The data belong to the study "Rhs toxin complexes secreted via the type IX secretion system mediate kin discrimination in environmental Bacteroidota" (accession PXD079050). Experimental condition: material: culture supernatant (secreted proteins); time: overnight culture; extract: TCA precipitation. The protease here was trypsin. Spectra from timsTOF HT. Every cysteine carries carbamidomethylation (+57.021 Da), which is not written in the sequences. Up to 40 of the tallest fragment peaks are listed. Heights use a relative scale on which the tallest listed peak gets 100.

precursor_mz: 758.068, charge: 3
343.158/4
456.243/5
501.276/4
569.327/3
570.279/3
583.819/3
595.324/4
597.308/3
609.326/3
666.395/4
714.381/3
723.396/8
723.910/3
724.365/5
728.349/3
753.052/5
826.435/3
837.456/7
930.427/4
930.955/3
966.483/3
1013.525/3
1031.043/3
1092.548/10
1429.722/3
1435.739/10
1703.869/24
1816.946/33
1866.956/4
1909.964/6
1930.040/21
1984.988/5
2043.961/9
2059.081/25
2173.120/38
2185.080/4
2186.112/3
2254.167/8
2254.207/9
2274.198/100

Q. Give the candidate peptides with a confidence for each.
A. VNELIEEKTHIEIEMGFIK (confidence 99%)

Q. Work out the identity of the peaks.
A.
| m/z | ion |
|---|---|
| 343.158 | b3 |
| 456.243 | b4 |
| 569.327 | b5 |
| 595.324 | y5 |
| 597.308 | b10++ |
| 714.381 | y12-H2O++ |
| 723.396 | y12++ |
| 724.365 | y6 |
| 837.456 | y7 |
| 966.483 | y8 |
| 1435.739 | b12 |
| 1703.869 | y14 |
| 1816.946 | y15 |
| 1930.040 | y16 |
| 2059.081 | y17 |
| 2173.120 | y18 |

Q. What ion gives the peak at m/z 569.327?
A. Peak m/z 569.327 -> b5: the first 5 residues (VNELI), charge 1+.

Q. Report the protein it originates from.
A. Uncharacterized protein (D1632_15055, A0A3M7LBP4), residues 169 to 187 (shared; other genes: 1).

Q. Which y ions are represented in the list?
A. y5, y6, y7, y8, y12, y14, y15, y16, y17 and y18.

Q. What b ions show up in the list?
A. b3, b4, b5, b10 and b12.